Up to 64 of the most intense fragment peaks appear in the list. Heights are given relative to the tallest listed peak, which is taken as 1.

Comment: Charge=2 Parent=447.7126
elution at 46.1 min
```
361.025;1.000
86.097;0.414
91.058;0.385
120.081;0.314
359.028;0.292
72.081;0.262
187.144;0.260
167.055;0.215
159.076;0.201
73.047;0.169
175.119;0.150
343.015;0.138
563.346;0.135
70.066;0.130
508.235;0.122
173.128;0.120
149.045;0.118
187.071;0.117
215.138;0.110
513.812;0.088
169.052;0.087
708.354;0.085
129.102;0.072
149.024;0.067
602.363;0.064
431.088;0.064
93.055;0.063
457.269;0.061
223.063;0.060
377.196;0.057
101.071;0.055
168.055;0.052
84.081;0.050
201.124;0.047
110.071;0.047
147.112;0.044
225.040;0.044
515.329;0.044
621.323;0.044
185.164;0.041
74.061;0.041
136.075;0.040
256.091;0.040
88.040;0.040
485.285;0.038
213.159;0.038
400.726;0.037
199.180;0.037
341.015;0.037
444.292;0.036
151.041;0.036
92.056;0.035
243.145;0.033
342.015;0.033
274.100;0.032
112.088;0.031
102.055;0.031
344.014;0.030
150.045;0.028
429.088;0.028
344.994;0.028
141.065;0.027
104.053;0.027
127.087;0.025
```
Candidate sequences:
#1 DASLMAMR (high)
Mods: none
Theoretical neutral mass: 893.4099 Da
Error: +0.8 ppm
Share of listed intensity explained: 20%
Precursor neutral mass: 893.411 Da
Ion assignments: 86.097 -> imm(L/I), 159.076 -> a2, 175.119 -> y1, 508.235 -> y4, 187.071 -> b2, 708.354 -> y6, 377.196 -> y3, 621.323 -> y5, 256.091 -> b3-H2O, 88.040 -> a1, 274.100 -> b3, 112.088 -> imm(R-NH3), 104.053 -> imm(M)

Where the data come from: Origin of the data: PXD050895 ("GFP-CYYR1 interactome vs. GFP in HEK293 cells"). Source species: Homo sapiens. Enzyme: trypsin. Fragmentation by HCD; spectra measured on Q Exactive HF-X.